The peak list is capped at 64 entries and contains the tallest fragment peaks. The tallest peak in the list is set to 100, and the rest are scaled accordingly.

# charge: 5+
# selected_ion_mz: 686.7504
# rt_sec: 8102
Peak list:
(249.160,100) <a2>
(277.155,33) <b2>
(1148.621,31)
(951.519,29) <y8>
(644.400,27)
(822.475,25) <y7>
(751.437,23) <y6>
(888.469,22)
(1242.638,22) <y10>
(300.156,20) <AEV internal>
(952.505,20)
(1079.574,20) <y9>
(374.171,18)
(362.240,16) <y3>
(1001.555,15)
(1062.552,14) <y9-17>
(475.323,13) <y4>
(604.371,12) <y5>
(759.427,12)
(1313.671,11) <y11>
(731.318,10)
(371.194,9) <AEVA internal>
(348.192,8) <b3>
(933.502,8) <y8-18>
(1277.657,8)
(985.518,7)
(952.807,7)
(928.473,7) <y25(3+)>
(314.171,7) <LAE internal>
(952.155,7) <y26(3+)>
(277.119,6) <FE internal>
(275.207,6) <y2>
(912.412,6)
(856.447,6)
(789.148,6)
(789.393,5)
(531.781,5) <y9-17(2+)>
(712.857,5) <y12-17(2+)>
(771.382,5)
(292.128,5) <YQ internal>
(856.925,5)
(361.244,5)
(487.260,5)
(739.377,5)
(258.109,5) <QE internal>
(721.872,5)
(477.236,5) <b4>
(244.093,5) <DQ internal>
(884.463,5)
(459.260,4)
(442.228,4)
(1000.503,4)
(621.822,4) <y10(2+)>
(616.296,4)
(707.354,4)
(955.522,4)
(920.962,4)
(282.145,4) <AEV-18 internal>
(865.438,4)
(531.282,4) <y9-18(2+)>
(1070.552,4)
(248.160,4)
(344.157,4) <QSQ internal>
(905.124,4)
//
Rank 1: YLAEVAAGDDKKGIVDQSQQAYQEAFEISKK
ID confidence: 0.99
Close rivals: none found
Modifications: none | Calculated monoisotopic mass: 3428.7100 Da | Error: +1.6 ppm | Explained intensity: 61% | Cleavages seen: 15 of 30 | Protein match: 14-3-3 protein zeta/delta (YWHAZ, P63104) | Protein positions: 128-158 | Stretches of unproven order: Y1-L2, A7-Q20

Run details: Sample organism: Homo sapiens. Recorded for this sample: material: colon mucosa biopsy (sigmoid); clinical group: ulcerative colitis (non-inflamed tissue); method: nanoLC C18, Q Exactive Plus, positive DDA, label-free. Enzyme used for proteolysis: trypsin. Fragmented by HCD.